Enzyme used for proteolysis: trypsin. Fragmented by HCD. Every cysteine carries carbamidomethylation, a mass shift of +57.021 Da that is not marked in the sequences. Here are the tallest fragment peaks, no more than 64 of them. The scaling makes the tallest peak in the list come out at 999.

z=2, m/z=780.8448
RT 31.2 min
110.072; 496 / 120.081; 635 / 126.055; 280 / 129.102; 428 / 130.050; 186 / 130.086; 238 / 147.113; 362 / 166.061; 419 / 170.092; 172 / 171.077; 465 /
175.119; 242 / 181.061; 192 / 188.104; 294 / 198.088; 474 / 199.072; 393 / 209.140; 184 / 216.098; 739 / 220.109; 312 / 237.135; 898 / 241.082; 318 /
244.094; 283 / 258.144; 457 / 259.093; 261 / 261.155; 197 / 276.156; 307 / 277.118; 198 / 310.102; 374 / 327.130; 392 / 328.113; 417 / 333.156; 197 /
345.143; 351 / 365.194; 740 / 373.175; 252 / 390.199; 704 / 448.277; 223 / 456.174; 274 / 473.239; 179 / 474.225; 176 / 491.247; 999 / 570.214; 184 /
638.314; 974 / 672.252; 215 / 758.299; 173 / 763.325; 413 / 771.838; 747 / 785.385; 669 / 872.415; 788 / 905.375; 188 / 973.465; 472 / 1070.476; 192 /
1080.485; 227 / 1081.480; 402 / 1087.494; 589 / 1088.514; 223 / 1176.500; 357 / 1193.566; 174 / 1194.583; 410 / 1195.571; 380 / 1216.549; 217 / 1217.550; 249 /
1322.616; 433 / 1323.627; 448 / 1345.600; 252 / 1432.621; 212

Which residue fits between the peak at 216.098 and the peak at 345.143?
Gap of 129.045 observed, consistent with residue mass 129.043 for glutamate (E).

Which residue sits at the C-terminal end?
K (lysine).

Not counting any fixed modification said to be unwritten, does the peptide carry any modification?
No modification to report.

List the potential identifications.
QSEENTSFFTNEK (secure)

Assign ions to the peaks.
120.081 [immonium F], 129.102 [y1-18], 130.086 [y1-17], 147.113 [y1], 188.104 [a2], 198.088 [b2-18], 199.072 [b2-17], 216.098 [b2], 241.082 [int(EE-18)], 244.094 [int(EN)], 258.144 [y2-18], 259.093 [int(EE)], 276.156 [y2], 327.130 [b3-18], 328.113 [b3-17], 345.143 [b3], 373.175 [y3-17], 390.199 [y3], 456.174 [b4-18], 473.239 [y4-18], 491.247 [y4], 570.214 [b5-18], 638.314 [y5], 672.252 [b6-17], 758.299 [b7-18], 771.838 [precursor-18^2+], 785.385 [y6], 872.415 [y7], 973.465 [y8], 1070.476 [y9-17], 1216.549 [y10], 1217.550 [y10 13C], 1345.600 [y11], 1432.621 [y12]

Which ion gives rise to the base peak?
m/z 491.247 is y4: the last 4 residues (TNEK), charge 1+.

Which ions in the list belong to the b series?
b2 and b3.

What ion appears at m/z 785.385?
The signal at m/z 785.385 is annotated y6: the last 6 residues (FFTNEK), charge 1+.

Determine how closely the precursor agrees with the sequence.
Using the theoretical m/z of 780.8443, one obtains an error of +0.7 ppm.